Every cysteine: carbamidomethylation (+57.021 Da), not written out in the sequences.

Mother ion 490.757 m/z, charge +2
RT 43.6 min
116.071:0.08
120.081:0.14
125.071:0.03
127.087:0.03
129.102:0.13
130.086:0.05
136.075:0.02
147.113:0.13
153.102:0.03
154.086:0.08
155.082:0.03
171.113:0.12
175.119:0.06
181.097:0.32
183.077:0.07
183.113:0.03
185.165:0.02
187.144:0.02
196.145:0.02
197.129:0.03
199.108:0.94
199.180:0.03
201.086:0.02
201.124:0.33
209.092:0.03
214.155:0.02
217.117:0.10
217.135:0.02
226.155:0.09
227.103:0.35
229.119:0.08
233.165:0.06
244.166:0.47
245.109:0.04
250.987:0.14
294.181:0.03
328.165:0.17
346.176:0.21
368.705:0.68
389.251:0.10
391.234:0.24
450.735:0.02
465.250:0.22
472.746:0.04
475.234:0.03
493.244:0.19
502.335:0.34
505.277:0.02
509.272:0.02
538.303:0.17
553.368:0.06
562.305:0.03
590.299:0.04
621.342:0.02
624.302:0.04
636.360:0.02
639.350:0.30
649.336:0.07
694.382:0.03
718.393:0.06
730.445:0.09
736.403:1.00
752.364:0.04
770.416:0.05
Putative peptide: [Acetyl]-TTPTFFPK
ID confidence: 99%
Other candidates: none close
Mods: acetylation on the N-terminus | Elemental formula: C48H69N9O13 | Calculated mass: 979.5015 Da | Matched intensity: 70% | Neutral mass: 979.499 Da | Order not shown by the fragments: T1-T2
Fragment annotation:
147.113	y1
244.166	y2
391.234	y3
538.303	y4
639.350	y5
736.403	y6
368.705	y6^2
129.102	y1-H2O
130.086	y1-NH3
226.155	y2-H2O
621.342	y5-H2O
718.393	y6-H2O
227.103	b2-H2O
116.071	a1
217.117	a2
171.113	internal TP-CO
181.097	internal TP-H2O
199.108	internal TP
328.165	internal PTF-H2O
346.176	internal PTF
493.244	internal PTFF
590.299	internal PTFFP
120.081	imm. F

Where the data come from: Organism(s): Homo sapiens. For digestion, trypsin was used. Fragmentation used: HCD.